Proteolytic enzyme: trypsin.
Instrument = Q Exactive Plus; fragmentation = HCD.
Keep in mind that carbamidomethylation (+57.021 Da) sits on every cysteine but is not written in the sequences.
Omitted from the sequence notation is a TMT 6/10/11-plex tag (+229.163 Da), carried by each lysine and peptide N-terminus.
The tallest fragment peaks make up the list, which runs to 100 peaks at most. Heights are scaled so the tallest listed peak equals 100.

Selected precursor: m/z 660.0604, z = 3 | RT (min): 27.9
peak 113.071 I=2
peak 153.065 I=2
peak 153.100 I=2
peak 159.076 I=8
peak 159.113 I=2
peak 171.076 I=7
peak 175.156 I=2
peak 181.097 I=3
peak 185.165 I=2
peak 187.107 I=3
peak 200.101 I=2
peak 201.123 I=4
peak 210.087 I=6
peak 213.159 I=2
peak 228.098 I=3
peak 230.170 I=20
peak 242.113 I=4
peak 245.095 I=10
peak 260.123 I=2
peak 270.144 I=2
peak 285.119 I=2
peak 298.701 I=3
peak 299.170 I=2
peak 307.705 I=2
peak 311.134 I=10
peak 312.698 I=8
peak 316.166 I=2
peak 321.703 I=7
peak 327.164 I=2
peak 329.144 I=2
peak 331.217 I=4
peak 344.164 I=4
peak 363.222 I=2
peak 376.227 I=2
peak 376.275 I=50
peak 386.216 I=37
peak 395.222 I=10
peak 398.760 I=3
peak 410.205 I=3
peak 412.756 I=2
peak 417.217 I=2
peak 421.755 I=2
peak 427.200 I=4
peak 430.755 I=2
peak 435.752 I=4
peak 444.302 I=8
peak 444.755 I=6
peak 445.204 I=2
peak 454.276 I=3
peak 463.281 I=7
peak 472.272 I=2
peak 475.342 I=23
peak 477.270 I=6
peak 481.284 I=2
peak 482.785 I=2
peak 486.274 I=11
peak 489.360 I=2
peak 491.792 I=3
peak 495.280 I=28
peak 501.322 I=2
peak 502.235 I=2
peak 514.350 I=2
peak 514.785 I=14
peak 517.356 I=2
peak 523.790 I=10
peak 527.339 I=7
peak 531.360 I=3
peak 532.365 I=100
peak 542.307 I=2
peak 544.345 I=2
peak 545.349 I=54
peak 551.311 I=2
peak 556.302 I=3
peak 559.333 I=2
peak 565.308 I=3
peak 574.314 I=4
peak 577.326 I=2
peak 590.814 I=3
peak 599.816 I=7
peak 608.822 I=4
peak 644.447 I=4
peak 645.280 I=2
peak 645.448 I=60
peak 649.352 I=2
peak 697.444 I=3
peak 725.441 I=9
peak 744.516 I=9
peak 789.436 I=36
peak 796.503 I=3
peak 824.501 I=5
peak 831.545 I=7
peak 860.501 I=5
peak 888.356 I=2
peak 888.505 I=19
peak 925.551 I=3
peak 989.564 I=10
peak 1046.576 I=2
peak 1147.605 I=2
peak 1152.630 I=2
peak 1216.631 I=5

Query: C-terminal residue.
That is lysine (K).

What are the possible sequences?
1) TLTPM(+15.99)VTGTSVLGVK | 99%

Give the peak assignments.
internal-TG = 159.076, internal-SV-CO = 159.113, internal-VL-CO = 185.165, internal-SV = 187.107, internal-VT = 201.123, internal-VL = 213.159, intact tag = 230.170, internal-TGT-H2O = 242.113, internal-PM(+15.99) = 245.095, internal-TGT = 260.123, b(1) = 331.217, internal-PM(+15.99)V = 344.164, y(1) = 376.275, b(2) = 444.302, y(2) = 475.342, internal-PM(+15.99)VTG = 502.235, y(3)-H2O = 514.350, a(3) = 517.356, b(3)-H2O = 527.339, y(3) = 532.365, b(3) = 545.349, y(4) = 645.448, b(5)-CH4SO = 725.441, y(5) = 744.516, b(5) = 789.436, b(6)-CH4SO = 824.501, y(6) = 831.545, b(6) = 888.505, b(7)-CH4SO = 925.551, b(8) = 1046.576, b(10)-H2O = 1216.631

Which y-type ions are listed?
y1, y2, y3, y4, y5 and y6.

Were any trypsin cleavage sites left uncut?
Missed cleavages: none.